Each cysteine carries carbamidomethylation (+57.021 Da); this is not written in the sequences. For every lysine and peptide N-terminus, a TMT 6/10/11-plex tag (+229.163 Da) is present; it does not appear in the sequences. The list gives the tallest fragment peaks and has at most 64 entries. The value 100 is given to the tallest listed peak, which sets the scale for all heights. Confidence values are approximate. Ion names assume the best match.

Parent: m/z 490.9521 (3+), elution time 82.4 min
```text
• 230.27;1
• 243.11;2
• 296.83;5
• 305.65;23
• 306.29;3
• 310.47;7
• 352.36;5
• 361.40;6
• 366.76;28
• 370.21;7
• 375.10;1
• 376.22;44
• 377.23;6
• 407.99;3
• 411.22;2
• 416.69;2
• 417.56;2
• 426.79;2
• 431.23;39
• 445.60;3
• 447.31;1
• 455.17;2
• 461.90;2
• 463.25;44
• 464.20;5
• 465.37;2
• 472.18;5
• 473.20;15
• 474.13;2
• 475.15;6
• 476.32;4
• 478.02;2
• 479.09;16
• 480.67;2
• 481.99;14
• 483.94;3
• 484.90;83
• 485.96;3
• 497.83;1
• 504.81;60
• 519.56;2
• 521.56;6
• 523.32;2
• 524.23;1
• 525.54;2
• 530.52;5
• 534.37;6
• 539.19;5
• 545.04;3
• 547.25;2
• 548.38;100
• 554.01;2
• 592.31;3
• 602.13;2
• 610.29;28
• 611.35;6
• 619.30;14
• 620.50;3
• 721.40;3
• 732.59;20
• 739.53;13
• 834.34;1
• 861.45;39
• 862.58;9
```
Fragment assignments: 548.38: b7(2+) | 484.90: parent-18(3+) | 504.81: b6(2+) | 376.22: y1 | 463.25: y2 | 431.23: b5(2+) | 861.45: b5 | 610.29: y3 | 366.76: b4(2+) | 305.65: y3(2+) | 619.30: b3 | 739.53: y4 | 862.58: b5+i | 370.21: y4(2+) | 611.35: y3+i | 377.23: y1+i | 464.20: y2+i | 472.18: b2 | 721.40: y4-18 | 592.31: y3-18
Rank 1: NQFLEFSK (confidence 99%)
Modifications: only the fixed ones | Backbone bonds with an ion: 6 of 7 | Precursor neutral mass: 1469.834 Da | Order not shown by the fragments: N1-Q2

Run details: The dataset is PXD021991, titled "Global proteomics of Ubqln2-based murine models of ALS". Species in the dataset: Homo sapiens and Mus musculus. Experimental condition: material: hippocampus; tmt channels: Ubqln2 knockout and wild type littermates mixed; method: TMT10-plex SPS-MS3, Orbitrap Fusion; fraction: 2. Cleavage enzyme: trypsin. Tandem mass spectra were obtained by CID. Fragment masses are of low resolution, good to about 0.5 m/z.